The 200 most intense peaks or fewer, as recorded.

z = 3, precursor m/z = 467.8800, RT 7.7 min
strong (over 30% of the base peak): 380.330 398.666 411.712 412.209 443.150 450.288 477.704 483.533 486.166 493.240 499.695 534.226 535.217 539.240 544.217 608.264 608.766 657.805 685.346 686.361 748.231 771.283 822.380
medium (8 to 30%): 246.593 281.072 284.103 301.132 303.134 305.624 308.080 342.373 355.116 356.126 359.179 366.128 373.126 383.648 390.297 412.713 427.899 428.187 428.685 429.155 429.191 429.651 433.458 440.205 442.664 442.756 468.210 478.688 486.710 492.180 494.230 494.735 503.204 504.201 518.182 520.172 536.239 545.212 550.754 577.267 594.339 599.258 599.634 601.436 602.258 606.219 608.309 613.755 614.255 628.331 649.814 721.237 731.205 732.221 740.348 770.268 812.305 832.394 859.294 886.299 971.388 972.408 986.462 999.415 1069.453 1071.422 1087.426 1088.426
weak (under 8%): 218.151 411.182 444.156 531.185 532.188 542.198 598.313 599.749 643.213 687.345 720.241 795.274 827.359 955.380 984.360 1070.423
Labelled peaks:
y2 218.15
y7(2+) 411.71
y4-H2O 450.29
y8(2+) 493.24
y9(2+) 550.75
y10-H2O(2+) 599.26
y10-NH3(2+) 599.75
y10(2+) 608.26
y10(2+) isotope 608.77
y5 628.33
y11(2+) 657.81
y6 685.35
b9 1071.42
Peptide: SVDDYHGC[Carbamidomethyl]HLAK 0.99
Modified residues: carbamidomethylation on C8 | Elemental formula: C59H88N18O20S | Precursor mass error: +2.8 ppm | Cleavages seen: 9 of 11 | Precursor neutral mass: 1400.618 Da

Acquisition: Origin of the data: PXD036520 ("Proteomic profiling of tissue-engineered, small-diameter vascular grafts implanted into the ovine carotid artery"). The origin of the sample is Ovis aries. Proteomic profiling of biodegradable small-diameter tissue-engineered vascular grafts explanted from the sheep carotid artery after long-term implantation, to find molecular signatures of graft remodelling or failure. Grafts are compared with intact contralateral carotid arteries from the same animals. Enzyme: trypsin. Source instrument: timsTOF Pro.